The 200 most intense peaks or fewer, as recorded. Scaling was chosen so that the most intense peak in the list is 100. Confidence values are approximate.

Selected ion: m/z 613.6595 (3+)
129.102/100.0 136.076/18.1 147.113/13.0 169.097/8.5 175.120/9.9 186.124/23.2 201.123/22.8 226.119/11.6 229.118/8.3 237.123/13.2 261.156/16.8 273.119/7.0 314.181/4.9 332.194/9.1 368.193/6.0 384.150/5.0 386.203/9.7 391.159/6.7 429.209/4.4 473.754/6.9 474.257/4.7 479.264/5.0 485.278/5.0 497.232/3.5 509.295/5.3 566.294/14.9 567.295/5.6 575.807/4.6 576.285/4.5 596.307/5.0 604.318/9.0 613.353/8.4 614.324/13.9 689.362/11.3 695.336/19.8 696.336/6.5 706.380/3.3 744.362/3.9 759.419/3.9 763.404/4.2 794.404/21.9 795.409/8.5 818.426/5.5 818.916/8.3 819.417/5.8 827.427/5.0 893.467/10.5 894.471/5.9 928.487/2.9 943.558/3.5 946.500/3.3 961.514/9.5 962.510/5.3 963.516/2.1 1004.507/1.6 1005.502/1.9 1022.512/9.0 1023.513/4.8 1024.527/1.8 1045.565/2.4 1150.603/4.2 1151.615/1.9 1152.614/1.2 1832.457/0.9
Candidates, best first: {"GKQDFLKEVVESFANK": "99%"}
Mods: none
Mass error: -0.4 ppm
Intensity explained: 71%
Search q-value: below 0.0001
Source protein: E3 SUMO-protein ligase RanBP2 (Ranbp2, Q9ERU9)
Residues: 364-379
Taxon: Mus musculus
Precursor neutral mass: 1837.957 Da
Fragment ions: 129.102 y1-H2O+, 186.124 b2+, 201.123 internal-EV-CO, 794.404 y7+, 695.336 y6+, 261.156 y2+, 566.294 y5+, 147.113 y1+, 689.362 b6+, 893.467 y8+, 332.194 y3+, 1022.512 y9+, 795.409 y7+ isotope, 169.097 b2-NH3+, 818.916 y14-NH3++, 229.118 internal-EV, 473.754 b8++, 391.159 internal-QDF, 696.336 y6+ isotope, 894.471 y8+ isotope, 819.417 y14-NH3++ isotope, 567.295 y5+ isotope, 818.426 y14-H2O++, 827.427 y14++, 479.264 y4+, 314.181 b3+, 1023.513 y9+ isotope, 474.257 b8++ isotope, 575.807 y10++, 429.209 b4+, 763.404 y13++, 1150.603 y10+, 946.500 b8+, 928.487 b8-H2O+, 1045.565 b9+, 1151.615 y10+ isotope, 1005.502 y9-H2O+ isotope, 1004.507 y9-H2O+, 1152.614 y10+ 2nd isotope

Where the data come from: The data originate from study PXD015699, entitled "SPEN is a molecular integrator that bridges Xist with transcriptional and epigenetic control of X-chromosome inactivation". The biological source of the sample is Mus musculus. Sample conditions: material: nuclear extract; extract: GFP-trap immunoprecipitate. Proteolysis: trypsin. These are HCD spectra acquired on Q Exactive HF-X.